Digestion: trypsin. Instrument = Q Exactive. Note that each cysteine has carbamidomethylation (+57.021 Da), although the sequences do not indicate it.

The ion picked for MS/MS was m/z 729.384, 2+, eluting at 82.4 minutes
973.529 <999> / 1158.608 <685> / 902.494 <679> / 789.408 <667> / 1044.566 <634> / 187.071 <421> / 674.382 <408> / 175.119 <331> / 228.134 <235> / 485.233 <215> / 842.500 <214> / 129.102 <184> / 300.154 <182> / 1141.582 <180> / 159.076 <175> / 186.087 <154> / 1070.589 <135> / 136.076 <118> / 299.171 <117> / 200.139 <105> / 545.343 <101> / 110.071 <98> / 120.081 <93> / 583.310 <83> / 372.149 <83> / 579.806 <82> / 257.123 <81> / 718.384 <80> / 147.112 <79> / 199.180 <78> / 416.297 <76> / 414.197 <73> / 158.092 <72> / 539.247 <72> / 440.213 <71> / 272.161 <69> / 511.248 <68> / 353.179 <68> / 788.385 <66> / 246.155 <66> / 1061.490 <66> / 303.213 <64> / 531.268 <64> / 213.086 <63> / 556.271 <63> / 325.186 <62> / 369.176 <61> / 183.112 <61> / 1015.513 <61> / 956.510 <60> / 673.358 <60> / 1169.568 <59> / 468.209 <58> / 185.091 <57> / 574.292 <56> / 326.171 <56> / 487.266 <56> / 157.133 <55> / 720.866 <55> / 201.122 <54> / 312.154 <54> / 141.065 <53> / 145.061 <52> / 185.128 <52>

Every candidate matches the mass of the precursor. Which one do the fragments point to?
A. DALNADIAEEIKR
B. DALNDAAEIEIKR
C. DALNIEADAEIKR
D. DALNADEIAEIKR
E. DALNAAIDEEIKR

(E)

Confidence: 99%
Peak labels: internal-AL-CO (157.133), y1-NH3 (158.092), a2 (159.076), y1 (175.119), internal-AL (185.128), internal-NA (186.087), b2 (187.071), internal-LN-CO (200.139), internal-LN (228.134), internal-NAA (257.123), a3 (272.161), internal-ALN (299.171), b3 (300.154), y2 (303.213), b4 (414.197), y3 (416.297), b5-NH3 (468.209), b5 (485.233), y8^2+ (487.266), b6-NH3 (539.247), y4 (545.343), b6 (556.271), y10^2+ (579.806), y5 (674.382), prec-NH3^2+ (720.866), y6 (789.408), y7 (902.494), y8-NH3 (956.510), y8 (973.529), y9 (1044.566), y10-NH3 (1141.582), y10 (1158.608)
Likely co-fragmented peptide: LSELNIDVGPSASR [z=2] - b2 (201.122), y6 (574.292), y7 (673.358), y8 (788.385), y10 (1015.513)